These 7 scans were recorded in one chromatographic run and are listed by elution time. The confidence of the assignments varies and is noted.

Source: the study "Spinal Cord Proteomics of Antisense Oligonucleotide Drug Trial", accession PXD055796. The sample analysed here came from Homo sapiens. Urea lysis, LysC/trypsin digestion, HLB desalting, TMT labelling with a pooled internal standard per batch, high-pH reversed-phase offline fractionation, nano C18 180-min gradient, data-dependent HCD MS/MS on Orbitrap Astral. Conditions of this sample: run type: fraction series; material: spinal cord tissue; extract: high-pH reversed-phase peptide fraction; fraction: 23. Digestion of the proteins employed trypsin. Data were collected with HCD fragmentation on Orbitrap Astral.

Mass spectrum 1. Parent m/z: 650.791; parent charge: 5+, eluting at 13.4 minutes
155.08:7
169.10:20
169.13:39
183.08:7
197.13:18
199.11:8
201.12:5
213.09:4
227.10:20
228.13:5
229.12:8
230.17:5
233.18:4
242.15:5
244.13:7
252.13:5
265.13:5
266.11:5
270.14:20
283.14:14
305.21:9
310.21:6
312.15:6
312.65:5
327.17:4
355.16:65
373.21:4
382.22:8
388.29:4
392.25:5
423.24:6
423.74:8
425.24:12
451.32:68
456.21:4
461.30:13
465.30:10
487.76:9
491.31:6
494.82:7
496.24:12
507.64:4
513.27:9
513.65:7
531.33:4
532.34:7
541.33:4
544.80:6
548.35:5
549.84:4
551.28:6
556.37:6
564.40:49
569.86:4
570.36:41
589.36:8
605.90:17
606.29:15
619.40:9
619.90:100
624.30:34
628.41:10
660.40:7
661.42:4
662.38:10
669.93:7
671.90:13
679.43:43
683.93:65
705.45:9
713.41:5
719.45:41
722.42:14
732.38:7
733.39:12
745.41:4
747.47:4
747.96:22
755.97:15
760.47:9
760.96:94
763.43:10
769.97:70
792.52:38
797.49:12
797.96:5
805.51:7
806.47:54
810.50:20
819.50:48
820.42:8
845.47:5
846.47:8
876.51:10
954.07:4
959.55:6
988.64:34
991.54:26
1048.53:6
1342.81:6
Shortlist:
#1 (tmtpro)-GVAGALRPLVQATVPATPEQPVLDLK(tmtpro) selected as M+1, probability 99%
Mods: a TMTpro tag on the N-terminus and a TMTpro tag on K26
Measured neutral mass: 3248.919 Da (M+1 peak)
Annotation: 451.32 = y_1 +K(tmtpro), 564.40 = y_2 +L, 679.43 = y_3 +D, 792.52 = y_4 +L, 988.64 = y_6 +PV, 494.82 = y_6^2, 671.90 = y_9^2 +PEQ, 722.42 = y_10^2 +T, 806.47 = y_12^2 +PA, 461.30 = b_2 +(tmtpro)-GV, 532.34 = b_3 +A, 589.36 = b_4 +G, 660.40 = b_5 +A, 465.30 = b_7^2 +LR, 570.36 = b_9^2 +PL, 619.90 = b_10^2 +V, 683.93 = b_11^2 +Q, 719.45 = b_12^2 +A, 769.97 = b_13^2 +T, 819.50 = b_14^2 +V, 954.07 = b_17^2 +PAT, 661.42 = y_3-H2O, 549.84 = y_7-H2O^2, 713.41 = y_10-H2O^2, 760.96 = b_13-H2O^2, 810.50 = b_14-H2O^2, 169.10 = internal PA, 169.13 = internal VP-CO, 197.13 = internal VP, 199.11 = internal TP, 201.12 = internal TV, 227.10 = internal PE, 228.13 = internal VQ, 229.12 = internal LD, 242.15 = internal GAL, 252.13 = internal PAT-H2O, 270.14 = internal PAT, 310.21 = internal PLV, 355.16 = internal PEQ, 425.24 = internal PVLD, 456.21 = internal TPEQ, 496.24 = internal PATPE, 551.28 = internal PEQPV, 624.30 = internal PATPEQ, 305.21 = whole tag

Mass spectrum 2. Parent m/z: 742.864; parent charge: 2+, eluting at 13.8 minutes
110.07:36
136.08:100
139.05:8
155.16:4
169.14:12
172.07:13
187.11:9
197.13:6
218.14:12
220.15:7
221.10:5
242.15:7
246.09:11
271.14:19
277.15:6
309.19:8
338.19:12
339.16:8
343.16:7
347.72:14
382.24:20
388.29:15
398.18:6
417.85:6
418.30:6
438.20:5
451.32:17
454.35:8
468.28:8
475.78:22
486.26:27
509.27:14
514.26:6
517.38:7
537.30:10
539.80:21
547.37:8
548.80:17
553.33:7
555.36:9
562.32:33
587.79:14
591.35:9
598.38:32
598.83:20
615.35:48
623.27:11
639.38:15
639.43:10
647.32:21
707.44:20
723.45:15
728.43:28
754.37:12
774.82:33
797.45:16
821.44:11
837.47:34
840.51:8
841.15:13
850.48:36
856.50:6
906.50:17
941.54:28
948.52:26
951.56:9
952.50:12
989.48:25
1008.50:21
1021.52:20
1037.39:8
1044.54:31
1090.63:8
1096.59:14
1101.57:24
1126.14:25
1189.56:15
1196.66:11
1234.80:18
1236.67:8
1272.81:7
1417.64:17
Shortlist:
#1 (tmtpro)-YFLQGMGYMA, probability 80%
Measured neutral mass: 1483.713 Da
Annotation: 221.10 = y_2 +MA, 468.28 = b_1 +(tmtpro)-Y, 615.35 = b_2 +F, 728.43 = b_3 +L, 856.50 = b_4 +Q, 1044.54 = b_6 +GM, 1101.57 = b_7 +G, 136.08 = Y immonium

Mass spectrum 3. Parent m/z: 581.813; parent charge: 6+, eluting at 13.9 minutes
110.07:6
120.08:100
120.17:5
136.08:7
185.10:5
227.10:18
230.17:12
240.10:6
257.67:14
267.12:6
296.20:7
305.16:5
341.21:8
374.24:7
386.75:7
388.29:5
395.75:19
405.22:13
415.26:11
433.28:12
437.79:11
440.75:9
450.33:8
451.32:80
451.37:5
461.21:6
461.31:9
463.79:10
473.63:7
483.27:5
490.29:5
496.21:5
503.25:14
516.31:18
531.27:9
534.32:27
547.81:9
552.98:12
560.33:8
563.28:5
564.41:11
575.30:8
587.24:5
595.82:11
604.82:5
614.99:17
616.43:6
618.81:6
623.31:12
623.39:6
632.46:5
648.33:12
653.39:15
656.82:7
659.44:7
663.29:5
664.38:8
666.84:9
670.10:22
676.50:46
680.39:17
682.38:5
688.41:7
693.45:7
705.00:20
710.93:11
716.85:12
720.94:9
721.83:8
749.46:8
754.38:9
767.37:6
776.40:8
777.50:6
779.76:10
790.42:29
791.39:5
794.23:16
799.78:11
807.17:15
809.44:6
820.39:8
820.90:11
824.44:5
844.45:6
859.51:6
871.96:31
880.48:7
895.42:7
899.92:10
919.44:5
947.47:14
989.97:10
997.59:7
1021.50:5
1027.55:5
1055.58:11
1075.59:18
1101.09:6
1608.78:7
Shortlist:
#1 (tmtpro)-AGTFQAFEQFGQQLLAHGHYASPEIK(tmtpro) selected as M+2, probability 90%
Mods: a TMTpro tag on the N-terminus and a TMTpro tag on K26
Measured neutral mass: 3484.834 Da (M+2 peak)
Annotation: 451.32 = y_1 +K(tmtpro), 564.41 = y_2 +I, 693.45 = y_3 +E, 395.75 = y_4^2 +P, 433.28 = b_2 +(tmtpro)-AG, 534.32 = b_3 +T, 809.44 = b_5 +FQ, 880.48 = b_6 +A, 1027.55 = b_7 +F, 386.75 = y_4-H2O^2, 859.51 = y_5-H2O, 547.81 = y_7-NH3^2, 415.26 = b_2-H2O, 516.31 = b_3-H2O, 110.07 = H immonium, 120.08 = F immonium, 136.08 = Y immonium

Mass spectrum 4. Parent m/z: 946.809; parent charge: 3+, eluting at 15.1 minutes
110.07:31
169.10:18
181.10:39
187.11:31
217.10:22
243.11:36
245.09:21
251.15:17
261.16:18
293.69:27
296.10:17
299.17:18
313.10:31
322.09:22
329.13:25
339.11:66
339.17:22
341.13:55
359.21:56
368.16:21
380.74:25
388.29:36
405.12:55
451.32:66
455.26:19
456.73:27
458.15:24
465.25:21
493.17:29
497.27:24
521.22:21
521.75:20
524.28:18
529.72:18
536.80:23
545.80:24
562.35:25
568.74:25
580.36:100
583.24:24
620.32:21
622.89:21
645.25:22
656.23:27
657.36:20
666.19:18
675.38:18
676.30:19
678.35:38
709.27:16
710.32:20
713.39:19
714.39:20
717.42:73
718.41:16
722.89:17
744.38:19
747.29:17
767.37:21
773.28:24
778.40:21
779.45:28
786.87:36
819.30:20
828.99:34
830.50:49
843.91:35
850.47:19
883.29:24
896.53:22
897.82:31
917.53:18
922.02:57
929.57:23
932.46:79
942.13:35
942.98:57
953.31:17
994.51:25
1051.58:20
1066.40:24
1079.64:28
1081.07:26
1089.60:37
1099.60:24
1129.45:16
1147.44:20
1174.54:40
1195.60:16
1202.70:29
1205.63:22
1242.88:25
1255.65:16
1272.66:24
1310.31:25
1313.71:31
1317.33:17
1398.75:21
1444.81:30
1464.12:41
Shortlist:
#1 M(ox)PC(cam)AEDYLSVVLNQLC(cam)VLHEK(tmtpro), probability 85%
#2 MP(ox)C(cam)AEDYLSVVLNQLC(cam)VLHEK(tmtpro), probability 10%
The doubt is over which residue is modified.
Mods: oxidation on M1, carbamidomethylation on C3, carbamidomethylation on C16 and a TMTpro tag on K21
Measured neutral mass: 2837.405 Da
Annotation (best match): 451.32 = y_1 +K(tmtpro), 580.36 = y_2 +E, 717.42 = y_3 +H, 359.21 = y_3^2, 830.50 = y_4 +L, 929.57 = y_5 +V, 1089.60 = y_6 +C(cam), 1202.70 = y_7 +L, 1444.81 = y_9 +NQ, 722.89 = y_9^2, 779.45 = y_10^2 +L, 828.99 = y_11^2 +V, 922.02 = y_13^2 +SV, 245.09 = b_2 +M(ox)P, 405.12 = b_3 +C(cam), 883.29 = b_7, 562.35 = y_2-H2O, 536.80 = y_6-NH3^2, 1313.71 = y_8-NH3, 657.36 = y_8-NH3^2, 714.39 = y_9-NH3^2, 1051.58 = y_15-NH3^2, 181.10 = b_2-CH4SO, 341.13 = b_3-CH4SO, 458.15 = b_4-H2O, 656.23 = b_6-CH4SO, 217.10 = a_2, 329.13 = internal PC(cam)A, 455.26 = internal VLNQ, 521.22 = internal EDYL, 110.07 = H immonium

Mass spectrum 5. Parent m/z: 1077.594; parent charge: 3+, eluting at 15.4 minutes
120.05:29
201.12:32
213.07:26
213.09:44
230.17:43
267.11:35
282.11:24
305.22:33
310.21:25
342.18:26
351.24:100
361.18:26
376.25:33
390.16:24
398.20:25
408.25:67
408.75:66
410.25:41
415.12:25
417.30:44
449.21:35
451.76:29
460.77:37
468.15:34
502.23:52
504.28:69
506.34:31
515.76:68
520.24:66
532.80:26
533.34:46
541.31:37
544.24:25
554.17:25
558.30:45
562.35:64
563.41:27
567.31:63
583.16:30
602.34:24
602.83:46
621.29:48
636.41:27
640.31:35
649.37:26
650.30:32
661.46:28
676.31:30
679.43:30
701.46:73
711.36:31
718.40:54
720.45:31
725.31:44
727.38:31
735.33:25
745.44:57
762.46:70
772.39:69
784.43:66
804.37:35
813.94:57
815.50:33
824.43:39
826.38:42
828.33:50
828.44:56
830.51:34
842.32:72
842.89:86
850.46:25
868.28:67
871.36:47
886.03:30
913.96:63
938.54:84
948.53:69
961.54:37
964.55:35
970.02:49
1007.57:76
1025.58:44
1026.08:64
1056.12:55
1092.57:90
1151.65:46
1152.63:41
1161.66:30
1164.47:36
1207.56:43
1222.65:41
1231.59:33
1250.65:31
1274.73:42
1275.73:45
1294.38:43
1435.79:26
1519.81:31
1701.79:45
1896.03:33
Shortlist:
#1 (tmtpro)-ASVVTASSGSALQYDTLISLMEHLK(tmtpro) selected as M+1, probability 90%
Mods: a TMTpro tag on the N-terminus and a TMTpro tag on K25
Measured neutral mass: 3229.760 Da (M+1 peak)
Annotation: 701.46 = y_3 +HLK(tmtpro), 351.24 = y_3^2, 830.51 = y_4 +E, 961.54 = y_5 +M, 1161.66 = y_7 +SL, 1274.73 = y_8 +I, 376.25 = b_1 +(tmtpro)-A, 562.35 = b_3 +SV, 762.46 = b_5 +VT, 1007.57 = b_8 +ASS, 1222.65 = b_11 +GSA, 815.50 = b_6-H2O, 1275.73 = y_8 isotope

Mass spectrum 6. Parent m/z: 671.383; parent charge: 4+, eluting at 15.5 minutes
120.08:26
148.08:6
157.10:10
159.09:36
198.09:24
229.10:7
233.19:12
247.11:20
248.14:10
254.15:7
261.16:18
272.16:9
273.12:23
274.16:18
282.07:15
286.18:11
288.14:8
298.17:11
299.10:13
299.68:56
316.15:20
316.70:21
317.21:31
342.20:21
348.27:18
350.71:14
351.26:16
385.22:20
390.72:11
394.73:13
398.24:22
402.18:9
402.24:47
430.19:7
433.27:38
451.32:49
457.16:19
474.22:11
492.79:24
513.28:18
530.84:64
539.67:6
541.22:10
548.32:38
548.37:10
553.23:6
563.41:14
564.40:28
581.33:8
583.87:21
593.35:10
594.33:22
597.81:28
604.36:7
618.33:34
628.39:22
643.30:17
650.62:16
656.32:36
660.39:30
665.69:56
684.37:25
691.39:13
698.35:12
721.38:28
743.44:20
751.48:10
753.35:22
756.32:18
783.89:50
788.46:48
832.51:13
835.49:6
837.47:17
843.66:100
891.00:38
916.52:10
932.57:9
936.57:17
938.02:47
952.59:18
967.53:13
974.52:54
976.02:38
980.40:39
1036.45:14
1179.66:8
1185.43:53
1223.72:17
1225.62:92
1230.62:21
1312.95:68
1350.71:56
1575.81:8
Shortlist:
#1 (tmtpro)-QNLQQLNSDISAITTWLK(tmtpro) selected as M+1, probability 90%
Mods: a TMTpro tag on the N-terminus and a TMTpro tag on K18
Measured neutral mass: 2681.503 Da (M+1 peak)
Annotation: 451.32 = y_1 +K(tmtpro), 564.40 = y_2 +L, 952.59 = y_5 +TTW, 1223.72 = y_8 +SAI, 433.27 = b_1 +(tmtpro)-Q, 660.39 = b_3 +NL, 788.46 = b_4 +Q, 916.52 = b_5 +Q, 159.09 = W immonium

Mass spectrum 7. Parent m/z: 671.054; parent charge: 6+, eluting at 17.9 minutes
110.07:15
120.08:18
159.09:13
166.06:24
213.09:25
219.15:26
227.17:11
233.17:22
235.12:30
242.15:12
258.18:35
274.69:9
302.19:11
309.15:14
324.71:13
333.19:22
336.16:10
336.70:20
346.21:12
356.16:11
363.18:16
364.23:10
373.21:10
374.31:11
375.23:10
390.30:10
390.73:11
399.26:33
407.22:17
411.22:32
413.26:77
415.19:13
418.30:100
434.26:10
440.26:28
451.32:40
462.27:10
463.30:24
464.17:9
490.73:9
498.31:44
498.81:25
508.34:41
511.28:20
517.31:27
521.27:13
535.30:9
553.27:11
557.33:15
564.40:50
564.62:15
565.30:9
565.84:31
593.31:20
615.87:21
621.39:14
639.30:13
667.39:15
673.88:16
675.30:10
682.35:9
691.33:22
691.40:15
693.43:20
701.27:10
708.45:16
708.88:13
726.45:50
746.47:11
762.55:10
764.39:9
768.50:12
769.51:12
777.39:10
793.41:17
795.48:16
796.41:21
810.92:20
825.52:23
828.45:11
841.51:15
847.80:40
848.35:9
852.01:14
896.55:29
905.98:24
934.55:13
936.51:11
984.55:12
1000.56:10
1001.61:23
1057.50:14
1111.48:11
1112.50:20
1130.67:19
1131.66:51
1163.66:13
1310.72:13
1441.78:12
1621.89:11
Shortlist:
#1 (tmtpro)-LPPNVVAVPDVVQAAEDADILIFVVPHQFIGK(tmtpro) selected as M+2, probability 90%
Mods: a TMTpro tag on the N-terminus and a TMTpro tag on K32
Measured neutral mass: 4020.280 Da (M+2 peak)
Annotation: 451.32 = y_1 +K(tmtpro), 508.34 = y_2 +G, 768.50 = y_4 +FI, 896.55 = y_5 +Q, 517.31 = y_6^2 +H, 1130.67 = y_7 +P, 565.84 = y_7^2, 418.30 = b_1 +(tmtpro)-L, 726.45 = b_4 +PPN, 825.52 = b_5 +V, 440.26 = y_5-NH3^2, 557.33 = y_7-NH3^2, 390.30 = a_1, 309.15 = internal PPN, 346.21 = internal FVV, 363.18 = internal PHQ, 415.19 = internal DADI, 110.07 = H immonium, 120.08 = F immonium, 1131.66 = y_7 isotope